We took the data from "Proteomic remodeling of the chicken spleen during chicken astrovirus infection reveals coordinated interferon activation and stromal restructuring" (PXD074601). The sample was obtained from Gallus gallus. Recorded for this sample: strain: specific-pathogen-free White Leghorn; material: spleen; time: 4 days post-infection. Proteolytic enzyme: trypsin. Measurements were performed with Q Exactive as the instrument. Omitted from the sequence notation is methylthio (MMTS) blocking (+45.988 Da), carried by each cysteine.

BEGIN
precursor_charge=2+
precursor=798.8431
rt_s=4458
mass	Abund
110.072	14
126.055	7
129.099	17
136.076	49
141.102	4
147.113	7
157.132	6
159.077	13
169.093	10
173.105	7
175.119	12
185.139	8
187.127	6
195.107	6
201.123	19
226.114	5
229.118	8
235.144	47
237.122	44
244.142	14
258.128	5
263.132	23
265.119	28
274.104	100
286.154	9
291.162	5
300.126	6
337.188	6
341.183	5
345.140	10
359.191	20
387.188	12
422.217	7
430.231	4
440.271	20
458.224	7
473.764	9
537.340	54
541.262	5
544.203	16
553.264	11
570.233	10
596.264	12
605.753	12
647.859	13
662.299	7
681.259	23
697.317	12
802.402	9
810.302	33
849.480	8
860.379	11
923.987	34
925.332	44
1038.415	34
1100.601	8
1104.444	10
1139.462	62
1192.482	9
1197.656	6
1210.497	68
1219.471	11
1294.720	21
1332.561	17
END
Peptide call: TGDIATLDEHGYCR
Estimated confidence: high, 99%
Also possible: none found
Elemental formula: C65H101N19O24S2 | Calculated mass: 1595.6708 Da | Precursor mass error: +0.5 ppm | Explained intensity: 51% | Bond coverage: 10 of 13 | Source protein: Medium-chain acyl-CoA ligase ACSF2, mitochondrial (ACSF2, A0A8V1AJQ5) | Residues: 678-691 | Order not shown by the fragments: T1-G2, G11-C13
What each peak is:
ion	m/z
y1	175.119
y4	544.203
y5	681.259
y6	810.302
y7	925.332
y8	1038.415
y9	1139.462
y9++	570.233
y10	1210.497
y10++	605.753
y11++	662.299
b2	159.077
b3	274.104
b4	387.188
b5	458.224
y10-H2O	1192.482
b6-H2O	541.262
a4	359.191
a5	430.231
internal-DI-CO	201.123
internal-DI	229.118
H immonium	110.072
Y immonium	136.076